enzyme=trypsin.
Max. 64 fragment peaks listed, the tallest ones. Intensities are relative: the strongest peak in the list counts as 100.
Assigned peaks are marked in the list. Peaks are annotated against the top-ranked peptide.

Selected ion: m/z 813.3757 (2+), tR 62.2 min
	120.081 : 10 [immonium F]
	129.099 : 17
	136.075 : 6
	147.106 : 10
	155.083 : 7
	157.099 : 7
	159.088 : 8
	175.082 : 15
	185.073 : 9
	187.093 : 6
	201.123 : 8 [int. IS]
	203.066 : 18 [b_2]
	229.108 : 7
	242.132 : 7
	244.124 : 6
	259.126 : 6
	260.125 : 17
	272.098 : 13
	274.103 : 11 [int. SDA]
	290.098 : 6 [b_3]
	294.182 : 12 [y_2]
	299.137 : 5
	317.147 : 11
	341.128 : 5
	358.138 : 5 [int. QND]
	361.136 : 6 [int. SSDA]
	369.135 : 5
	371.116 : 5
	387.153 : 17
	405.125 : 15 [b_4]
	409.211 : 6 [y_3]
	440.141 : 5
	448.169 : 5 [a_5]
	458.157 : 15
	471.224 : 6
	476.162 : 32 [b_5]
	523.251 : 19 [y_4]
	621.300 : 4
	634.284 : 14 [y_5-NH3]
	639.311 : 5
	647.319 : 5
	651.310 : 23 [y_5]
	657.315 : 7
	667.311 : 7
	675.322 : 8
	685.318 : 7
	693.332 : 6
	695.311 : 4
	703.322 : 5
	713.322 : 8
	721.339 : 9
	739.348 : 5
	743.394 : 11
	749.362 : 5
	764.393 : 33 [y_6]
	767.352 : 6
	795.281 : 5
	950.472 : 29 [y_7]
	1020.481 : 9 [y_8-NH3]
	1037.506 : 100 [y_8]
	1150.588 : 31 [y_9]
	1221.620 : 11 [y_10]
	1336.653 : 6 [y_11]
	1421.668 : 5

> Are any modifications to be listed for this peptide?
No modifications to list.

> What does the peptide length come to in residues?
It contains 14 residues.

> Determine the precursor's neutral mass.
The value is 1624.737 Da, the product of (m/z − 1.00728) and 2.

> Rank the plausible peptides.
DSSDAISWLQNDFK
Posterior probability: 99%

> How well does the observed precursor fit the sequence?
Error 0.0 ppm vs. calculated m/z 813.3757.

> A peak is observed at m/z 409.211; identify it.
You are looking at y_3 at m/z 409.211, which corresponds to the last 3 residues (DFK), charge 1+.

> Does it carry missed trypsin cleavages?
Zero.